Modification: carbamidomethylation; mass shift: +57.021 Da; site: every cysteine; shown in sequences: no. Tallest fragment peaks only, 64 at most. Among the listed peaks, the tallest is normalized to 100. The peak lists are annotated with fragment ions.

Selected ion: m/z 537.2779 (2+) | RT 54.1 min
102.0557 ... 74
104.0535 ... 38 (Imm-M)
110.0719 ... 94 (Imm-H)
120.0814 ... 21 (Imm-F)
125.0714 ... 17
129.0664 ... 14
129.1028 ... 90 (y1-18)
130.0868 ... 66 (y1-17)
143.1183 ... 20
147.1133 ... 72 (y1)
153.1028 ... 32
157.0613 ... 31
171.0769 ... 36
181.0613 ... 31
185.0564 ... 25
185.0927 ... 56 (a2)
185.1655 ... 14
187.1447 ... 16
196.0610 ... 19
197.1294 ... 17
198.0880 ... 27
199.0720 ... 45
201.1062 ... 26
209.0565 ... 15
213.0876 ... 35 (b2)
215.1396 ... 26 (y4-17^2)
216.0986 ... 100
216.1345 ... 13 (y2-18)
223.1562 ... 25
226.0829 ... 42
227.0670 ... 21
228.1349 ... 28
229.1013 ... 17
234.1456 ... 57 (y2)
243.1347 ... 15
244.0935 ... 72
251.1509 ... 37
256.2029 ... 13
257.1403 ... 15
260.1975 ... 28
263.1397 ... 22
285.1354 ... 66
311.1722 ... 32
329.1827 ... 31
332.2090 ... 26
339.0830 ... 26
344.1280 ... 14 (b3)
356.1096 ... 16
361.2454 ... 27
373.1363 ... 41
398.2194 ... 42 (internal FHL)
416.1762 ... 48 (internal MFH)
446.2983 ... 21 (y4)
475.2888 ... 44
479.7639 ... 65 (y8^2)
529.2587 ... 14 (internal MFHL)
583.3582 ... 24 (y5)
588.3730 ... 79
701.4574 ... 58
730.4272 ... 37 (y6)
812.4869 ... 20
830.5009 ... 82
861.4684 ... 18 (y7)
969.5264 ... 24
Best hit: DPMFHLVSK
Est. probability: 99%
Elemental formula: C49H76N12O13S
Monoisotopic mass: 1072.5376 Da
Intensity explained: 37%
Neutral mass: 1072.541 Da

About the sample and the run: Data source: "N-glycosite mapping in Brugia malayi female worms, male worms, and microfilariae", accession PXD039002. This one is from Brugia malayi. The sample: material: microfilariae; time: microfilariae; treatment: PNGase F deglycosylation in 18O water; extract: total tryptic peptides (no enrichment). Proteolysis: trypsin. Fragment spectra were generated by HCD and measured on Q Exactive.